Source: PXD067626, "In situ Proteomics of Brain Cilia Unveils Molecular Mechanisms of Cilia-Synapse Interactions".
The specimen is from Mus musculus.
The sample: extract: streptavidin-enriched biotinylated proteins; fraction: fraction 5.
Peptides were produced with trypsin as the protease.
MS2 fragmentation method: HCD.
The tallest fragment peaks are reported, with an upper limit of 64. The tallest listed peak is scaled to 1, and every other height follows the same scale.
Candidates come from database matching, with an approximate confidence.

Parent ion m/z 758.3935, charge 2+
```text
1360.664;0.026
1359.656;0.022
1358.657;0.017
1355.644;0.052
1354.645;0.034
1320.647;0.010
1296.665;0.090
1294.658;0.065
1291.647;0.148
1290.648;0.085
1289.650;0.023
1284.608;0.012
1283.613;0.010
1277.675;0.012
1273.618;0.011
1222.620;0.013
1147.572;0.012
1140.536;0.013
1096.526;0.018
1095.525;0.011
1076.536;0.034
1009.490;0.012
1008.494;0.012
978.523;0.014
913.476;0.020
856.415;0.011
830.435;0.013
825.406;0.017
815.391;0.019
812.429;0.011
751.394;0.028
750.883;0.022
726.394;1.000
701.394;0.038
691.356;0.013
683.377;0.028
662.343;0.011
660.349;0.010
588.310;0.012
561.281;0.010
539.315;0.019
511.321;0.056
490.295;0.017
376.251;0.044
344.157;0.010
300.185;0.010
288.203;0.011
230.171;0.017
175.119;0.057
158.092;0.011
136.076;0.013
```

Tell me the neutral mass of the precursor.
That works out to 1514.772 Da: (m/z − 1.00728) × 2.

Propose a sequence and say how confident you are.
{"(+304.21)-AYM(+15.99)ELGGLGER": "firm, 99%"}

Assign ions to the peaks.
175.119 y1
588.310 y6
701.394 y7
830.435 y8
1140.536 y10
376.251 b1
539.315 b2
815.391 b4
158.092 y1-NH3
344.157 y3-NH3
683.377 y7-H2O
812.429 y8-H2O
913.476 y9-CH4SO
1076.536 y10-CH4SO
751.394 b4-CH4SO
978.523 b7-CH4SO
1277.675 b10-CH4SO
511.321 a2
726.394 prec-CH4SO 2+
136.076 imm. Y

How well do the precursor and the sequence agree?
+0.1 ppm, based on a calculated m/z of 758.3935.

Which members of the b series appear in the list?
b1, b2 and b4.